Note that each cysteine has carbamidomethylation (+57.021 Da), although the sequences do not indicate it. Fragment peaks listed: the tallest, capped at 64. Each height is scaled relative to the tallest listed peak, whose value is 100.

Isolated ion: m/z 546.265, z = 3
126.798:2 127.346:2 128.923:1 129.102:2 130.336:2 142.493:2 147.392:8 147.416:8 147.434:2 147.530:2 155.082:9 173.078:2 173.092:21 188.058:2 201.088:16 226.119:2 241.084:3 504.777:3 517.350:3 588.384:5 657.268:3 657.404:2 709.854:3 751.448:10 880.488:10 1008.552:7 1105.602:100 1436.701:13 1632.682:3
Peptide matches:
- AEESDPGAEYATIRK [99%]
Molecular formula: C69H109N19O27
Calculated monoisotopic mass: 1635.7740 Da
Share of listed intensity explained: 82%
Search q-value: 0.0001
Measured neutral mass: 1635.773 Da
Stretches of unproven order: A1-E2, E3-D5, G7-A8, T12-K15
Fragment ions:
y1-H2O: 129.102
internal PG: 155.082
a2: 173.092
b2: 201.088
internal PGA: 226.119
y9++: 504.777
y4: 517.350
y5: 588.384
y13-H2O++: 709.854
y6: 751.448
y7: 880.488
y9: 1008.552
y10: 1105.602
y13: 1436.701

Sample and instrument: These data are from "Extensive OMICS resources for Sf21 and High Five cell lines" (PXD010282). Organisms in this study: Spodoptera frugiperda and Trichoplusia ni. The sample: strain: High Five; material: cells; extract: tryptic peptides, high pH reversed-phase prefractionated; method: MaxQuant Andromeda peak list, HCD FTMS. Digestion of the proteins employed trypsin. Fragments with a clear isotope pattern were recalculated as singly charged ions.